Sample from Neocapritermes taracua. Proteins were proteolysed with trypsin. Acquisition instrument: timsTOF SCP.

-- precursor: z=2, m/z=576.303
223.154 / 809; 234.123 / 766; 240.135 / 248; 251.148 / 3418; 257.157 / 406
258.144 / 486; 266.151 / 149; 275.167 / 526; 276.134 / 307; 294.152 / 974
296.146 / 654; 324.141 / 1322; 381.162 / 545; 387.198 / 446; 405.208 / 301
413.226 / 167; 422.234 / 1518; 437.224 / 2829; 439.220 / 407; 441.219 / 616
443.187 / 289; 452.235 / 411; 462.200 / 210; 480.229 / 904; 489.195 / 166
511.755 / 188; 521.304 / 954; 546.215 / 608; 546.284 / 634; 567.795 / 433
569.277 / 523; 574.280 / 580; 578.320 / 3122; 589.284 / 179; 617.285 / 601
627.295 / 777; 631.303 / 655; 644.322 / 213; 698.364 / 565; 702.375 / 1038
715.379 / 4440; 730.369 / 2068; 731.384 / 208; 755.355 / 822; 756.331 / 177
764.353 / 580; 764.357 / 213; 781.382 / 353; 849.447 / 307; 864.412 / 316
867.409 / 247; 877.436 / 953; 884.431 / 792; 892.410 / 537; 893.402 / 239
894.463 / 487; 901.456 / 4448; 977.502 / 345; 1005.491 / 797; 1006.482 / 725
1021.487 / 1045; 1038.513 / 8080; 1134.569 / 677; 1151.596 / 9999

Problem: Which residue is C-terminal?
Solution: Lysine, symbol K.

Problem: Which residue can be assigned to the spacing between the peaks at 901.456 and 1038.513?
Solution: gap=137.057; residue=histidine (H); residue mass=137.059

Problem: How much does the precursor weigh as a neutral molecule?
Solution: 1150.591 Da, which is the difference m/z − 1.00728 multiplied by 2.

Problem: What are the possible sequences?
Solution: IHWHGVFQK [confident, 99%]

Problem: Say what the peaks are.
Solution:
a2: 223.154
b2: 251.148
y2-H2O: 257.157
y2-NH3: 258.144
y2: 275.167
int. HGV: 294.152
int. HW-CO: 296.146
int. HW: 324.141
int. WHG: 381.162
y3-NH3: 405.208
y3: 422.234
b3: 437.224
b7^2: 439.220
int. HGVF: 441.219
int. WHGV: 480.229
y4: 521.304
a4: 546.284
b4: 574.280
y5: 578.320
b5: 631.303
a6: 702.375
y6: 715.379
b6: 730.369
b7: 877.436
y7-NH3: 884.431
y7: 901.456
a8: 977.502
b8: 1005.491
y8-NH3: 1021.487
y8: 1038.513
p: 1151.596

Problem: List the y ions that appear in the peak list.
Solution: y2, y3, y4, y5, y6, y7 and y8.

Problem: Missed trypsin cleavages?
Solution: None were missed.